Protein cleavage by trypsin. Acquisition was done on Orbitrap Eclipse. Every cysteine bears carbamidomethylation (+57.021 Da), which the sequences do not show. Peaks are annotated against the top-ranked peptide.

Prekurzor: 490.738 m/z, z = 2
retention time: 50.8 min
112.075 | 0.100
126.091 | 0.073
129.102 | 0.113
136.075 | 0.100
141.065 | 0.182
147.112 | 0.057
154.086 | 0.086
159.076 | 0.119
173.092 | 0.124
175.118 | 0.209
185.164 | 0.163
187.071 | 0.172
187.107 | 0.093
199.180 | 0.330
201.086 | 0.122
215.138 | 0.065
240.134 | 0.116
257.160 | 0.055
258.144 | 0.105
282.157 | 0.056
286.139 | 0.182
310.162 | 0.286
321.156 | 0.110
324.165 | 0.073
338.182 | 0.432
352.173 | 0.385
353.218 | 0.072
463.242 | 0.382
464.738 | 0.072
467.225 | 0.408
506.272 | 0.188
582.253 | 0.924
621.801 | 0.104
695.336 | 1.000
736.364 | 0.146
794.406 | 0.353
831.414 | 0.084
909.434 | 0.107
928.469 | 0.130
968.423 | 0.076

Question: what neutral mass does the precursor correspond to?
The m/z less the proton mass (1.00728), all multiplied by 2, is 979.461 Da.

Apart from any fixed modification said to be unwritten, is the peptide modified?
Nope.

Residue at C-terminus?
Residue: arginine (R).

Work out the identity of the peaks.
{"175.118": "y1 +R", "338.182": "y2 +Y", "467.225": "y3 +E", "582.253": "y4 +D", "695.336": "y5 +I", "794.406": "y6 +V", "909.434": "y7 +D", "187.071": "b2 +AD", "286.139": "b3 +V", "321.156": "y2-NH3", "159.076": "a2", "258.144": "a3", "136.075": "Y immonium"}

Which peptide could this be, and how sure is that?
ADVIDEYR
ID confidence: 0.99

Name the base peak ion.
Peak at m/z 695.336, assigned y5: the last 5 residues (IDEYR), charge 1+.

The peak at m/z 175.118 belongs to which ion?
Ion: y1. m/z: 175.118. Corresponds to the last residue (R), charge 1+.